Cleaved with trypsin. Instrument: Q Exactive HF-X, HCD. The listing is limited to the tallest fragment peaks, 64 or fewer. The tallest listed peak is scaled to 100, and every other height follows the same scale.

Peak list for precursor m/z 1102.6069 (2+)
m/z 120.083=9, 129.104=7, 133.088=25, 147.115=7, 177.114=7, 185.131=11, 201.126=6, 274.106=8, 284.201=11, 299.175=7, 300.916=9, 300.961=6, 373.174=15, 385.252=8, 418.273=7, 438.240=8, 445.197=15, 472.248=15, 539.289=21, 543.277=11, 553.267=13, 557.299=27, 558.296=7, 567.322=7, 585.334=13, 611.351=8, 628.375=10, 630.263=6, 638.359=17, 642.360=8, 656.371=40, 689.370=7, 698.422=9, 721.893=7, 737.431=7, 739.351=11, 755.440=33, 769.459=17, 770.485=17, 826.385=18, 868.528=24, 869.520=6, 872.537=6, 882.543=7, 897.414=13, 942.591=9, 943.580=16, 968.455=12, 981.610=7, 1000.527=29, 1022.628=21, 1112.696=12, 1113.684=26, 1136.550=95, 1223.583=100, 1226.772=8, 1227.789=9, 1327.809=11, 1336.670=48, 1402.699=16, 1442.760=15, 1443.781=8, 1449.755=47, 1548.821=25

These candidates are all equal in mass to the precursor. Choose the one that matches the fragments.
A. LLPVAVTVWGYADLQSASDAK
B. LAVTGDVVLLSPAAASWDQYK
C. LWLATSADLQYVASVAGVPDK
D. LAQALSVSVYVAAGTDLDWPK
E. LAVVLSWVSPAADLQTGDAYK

Best fit: B

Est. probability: 90%
Annotation: {"y1-H2O": 129.104, "y1": 147.115, "b2": 185.131, "int. VT": 201.126, "int. TGD": 274.106, "b3": 284.201, "int. VTGD": 373.174, "b4": 385.252, "y3": 438.240, "b6-H2O": 539.289, "y4": 553.267, "b6": 557.299, "a7": 628.375, "b7-H2O": 638.359, "b7": 656.371, "b8-H2O": 737.431, "y5": 739.351, "b8": 755.440, "y6": 826.385, "b9": 868.528, "y7": 897.414, "y8": 968.455, "b10": 981.610, "y10": 1136.550, "y11": 1223.583, "y12": 1336.670, "y13": 1449.755, "y14": 1548.821}